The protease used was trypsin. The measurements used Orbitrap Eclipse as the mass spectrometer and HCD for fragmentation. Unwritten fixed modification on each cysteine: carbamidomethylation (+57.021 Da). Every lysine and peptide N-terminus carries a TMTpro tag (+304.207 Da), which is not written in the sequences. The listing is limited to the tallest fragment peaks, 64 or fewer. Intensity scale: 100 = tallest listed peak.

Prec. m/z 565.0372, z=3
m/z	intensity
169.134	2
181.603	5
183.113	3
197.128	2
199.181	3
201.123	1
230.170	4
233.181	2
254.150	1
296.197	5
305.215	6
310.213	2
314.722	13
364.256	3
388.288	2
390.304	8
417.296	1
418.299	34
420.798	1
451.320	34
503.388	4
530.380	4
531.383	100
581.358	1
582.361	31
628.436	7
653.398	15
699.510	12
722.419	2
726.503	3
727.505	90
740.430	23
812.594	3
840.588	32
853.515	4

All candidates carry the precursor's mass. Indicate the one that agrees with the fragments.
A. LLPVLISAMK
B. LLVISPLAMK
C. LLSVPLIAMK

Candidate A: LLPVLISAMK.

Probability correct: 99%
Fragment assignments: 169.134 = internal PV-28, 183.113 = internal IS-18, 197.128 = internal PV, 201.123 = internal IS, 305.215 = cleaved tag, 310.213 = internal LPV, 390.304 = a(1), 418.299 = b(1), 451.320 = y(1), 503.388 = a(2), 531.383 = b(2), 582.361 = y(2), 628.436 = b(3), 653.398 = y(3), 699.510 = a(4), 722.419 = y(4)-18, 727.505 = b(4), 740.430 = y(4), 812.594 = a(5), 840.588 = b(5), 853.515 = y(5)